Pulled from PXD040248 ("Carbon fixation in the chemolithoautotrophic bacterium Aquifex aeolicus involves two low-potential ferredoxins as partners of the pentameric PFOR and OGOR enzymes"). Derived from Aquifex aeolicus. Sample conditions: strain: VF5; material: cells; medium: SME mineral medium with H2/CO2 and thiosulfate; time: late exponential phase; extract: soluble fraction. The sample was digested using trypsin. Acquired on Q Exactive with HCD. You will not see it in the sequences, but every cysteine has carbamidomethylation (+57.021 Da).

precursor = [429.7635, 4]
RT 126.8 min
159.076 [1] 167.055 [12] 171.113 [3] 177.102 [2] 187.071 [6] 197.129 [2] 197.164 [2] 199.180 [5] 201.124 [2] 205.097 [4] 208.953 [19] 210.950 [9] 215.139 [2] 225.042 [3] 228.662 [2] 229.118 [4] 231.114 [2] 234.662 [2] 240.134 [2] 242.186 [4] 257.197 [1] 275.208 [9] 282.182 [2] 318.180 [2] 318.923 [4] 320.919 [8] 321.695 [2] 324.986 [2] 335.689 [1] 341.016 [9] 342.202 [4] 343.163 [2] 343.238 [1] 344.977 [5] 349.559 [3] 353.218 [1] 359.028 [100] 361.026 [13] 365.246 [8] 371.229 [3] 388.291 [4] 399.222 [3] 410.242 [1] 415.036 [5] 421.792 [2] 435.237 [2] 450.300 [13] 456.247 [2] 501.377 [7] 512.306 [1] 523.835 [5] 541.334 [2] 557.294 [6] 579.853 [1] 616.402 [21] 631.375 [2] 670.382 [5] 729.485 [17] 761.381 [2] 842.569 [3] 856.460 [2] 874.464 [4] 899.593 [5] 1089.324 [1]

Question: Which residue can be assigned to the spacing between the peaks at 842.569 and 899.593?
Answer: The distance between the peaks is 57.024, which fits the residue mass of glycine (G), 57.021.

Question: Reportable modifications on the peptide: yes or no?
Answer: No, there is none to report.

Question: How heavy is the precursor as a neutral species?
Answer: 1715.025 Da. Working: subtract the proton mass 1.00728 from the m/z, then multiply by 4.

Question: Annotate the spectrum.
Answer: y2 +KK (275.208), y3 +I (388.291), y4 +L (501.377), y5 +D (616.402), y6 +I (729.485), y6++ (365.246), y7 +L (842.569), y7++ (421.792), y8 +G (899.593), y8++ (450.300), y9++ +F (523.835), y9+++ (349.559), b2 +LK (242.186), b3 +E (371.229), b5 +LG (541.334), b6 +E (670.382), b6++ (335.689), b8 +FG (874.464), y2-H2O (257.197), b3-H2O (353.218), b8-H2O (856.460), a3 (343.238), FGL internal (318.180), LID internal (342.202), GLID internal (399.222)

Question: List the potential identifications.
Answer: LKELGEFGLIDLIKK (prob. 0.99)

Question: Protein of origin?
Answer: Thiamine-monophosphate kinase (thiL, O67883), residues 3 to 17.

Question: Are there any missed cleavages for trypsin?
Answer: The missed-cleavage count is 2, with no cut after K2 and K14.

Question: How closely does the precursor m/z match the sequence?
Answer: m/z (calc) = 429.7631; error = +0.9 ppm.